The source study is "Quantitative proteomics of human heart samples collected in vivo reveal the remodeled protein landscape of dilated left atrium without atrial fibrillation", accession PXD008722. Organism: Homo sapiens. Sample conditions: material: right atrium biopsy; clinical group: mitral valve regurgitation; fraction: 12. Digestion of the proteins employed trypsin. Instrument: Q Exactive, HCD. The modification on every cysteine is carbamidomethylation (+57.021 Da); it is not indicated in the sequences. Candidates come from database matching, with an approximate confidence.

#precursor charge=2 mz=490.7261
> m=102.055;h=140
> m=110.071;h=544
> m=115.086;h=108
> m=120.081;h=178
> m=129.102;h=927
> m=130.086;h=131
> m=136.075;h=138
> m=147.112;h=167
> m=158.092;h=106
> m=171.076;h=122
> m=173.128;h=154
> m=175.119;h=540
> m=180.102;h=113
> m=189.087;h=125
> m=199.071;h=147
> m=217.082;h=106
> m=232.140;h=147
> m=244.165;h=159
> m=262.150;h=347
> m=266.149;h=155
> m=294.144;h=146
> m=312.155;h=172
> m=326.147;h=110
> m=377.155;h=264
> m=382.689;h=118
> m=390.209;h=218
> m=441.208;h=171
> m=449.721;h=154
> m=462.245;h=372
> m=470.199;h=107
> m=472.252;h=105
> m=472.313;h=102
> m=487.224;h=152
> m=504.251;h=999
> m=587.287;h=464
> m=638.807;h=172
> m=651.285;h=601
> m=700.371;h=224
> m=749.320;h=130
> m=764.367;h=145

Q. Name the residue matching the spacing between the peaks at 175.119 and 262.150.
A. With a residue mass of 87.032, serine (S) matches the gap of 87.031.

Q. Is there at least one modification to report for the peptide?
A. Affirmative: oxidation on M4.

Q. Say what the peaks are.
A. 175.119 [y1 +R] | 262.150 [y2 +S] | 390.209 [y3 +Q] | 504.251 [y4 +N] | 651.285 [y5 +M(ox)] | 326.147 [y5²⁺] | 764.367 [y6 +L] | 382.689 [y6²⁺] | 217.082 [b2 +ES] | 158.092 [y1-NH3] | 487.224 [y4-NH3] | 587.287 [y5-CH4SO] | 700.371 [y6-CH4SO] | 199.071 [b2-H2O] | 312.155 [b3-H2O] | 102.055 [a1] | 189.087 [a2]

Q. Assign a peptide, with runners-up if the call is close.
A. ESLM(ox)NQSR [0.99]

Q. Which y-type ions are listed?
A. y1, y2, y3, y4, y5 and y6.

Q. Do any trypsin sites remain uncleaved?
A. Zero missed sites.